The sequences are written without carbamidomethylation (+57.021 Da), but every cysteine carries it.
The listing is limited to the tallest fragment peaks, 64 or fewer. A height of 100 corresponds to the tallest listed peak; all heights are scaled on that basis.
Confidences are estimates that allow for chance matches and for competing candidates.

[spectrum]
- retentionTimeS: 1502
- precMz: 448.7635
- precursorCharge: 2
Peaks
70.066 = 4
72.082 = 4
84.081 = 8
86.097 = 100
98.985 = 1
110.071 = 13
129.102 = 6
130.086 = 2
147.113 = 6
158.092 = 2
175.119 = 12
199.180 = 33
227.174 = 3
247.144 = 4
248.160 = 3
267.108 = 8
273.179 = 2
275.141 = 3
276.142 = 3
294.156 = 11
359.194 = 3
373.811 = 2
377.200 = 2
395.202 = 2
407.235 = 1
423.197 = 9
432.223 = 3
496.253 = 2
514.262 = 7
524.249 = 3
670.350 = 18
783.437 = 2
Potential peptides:
1) LIGVHETK: secure
Calculated monoisotopic mass: 895.5127 Da
Error: -0.3 ppm
Matched intensity: 85%
Backbone bonds with an ion: 6 of 7
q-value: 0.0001
Observed mass: 895.512 Da
Labelled peaks: 72.082 imm V, 84.081 imm K-NH3, 86.097 imm L/I, 110.071 imm H, 129.102 y1-H2O, 130.086 y1-NH3, 147.113 y1, 199.180 a2, 227.174 b2, 248.160 y2, 267.108 int(HE), 294.156 int(GVH), 359.194 y3-H2O, 377.200 y3, 423.197 int(GVHE), 496.253 y4-H2O, 514.262 y4, 670.350 y6, 783.437 y7

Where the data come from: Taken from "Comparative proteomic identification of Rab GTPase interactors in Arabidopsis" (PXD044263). Sample source (organism): Arabidopsis thaliana. The sample: strain: Col-0; material: roots; treatment: naphthyl acetic acid; dose: 5 µM; time: 3 days after treatment (17 days growth); medium: 0.3x Murashige and Skoog, 1% sucrose, liquid; extract: anti-GFP co-immunoprecipitation of crosslinked microsomes. Digestion of the proteins employed trypsin. Data were collected on Q Exactive.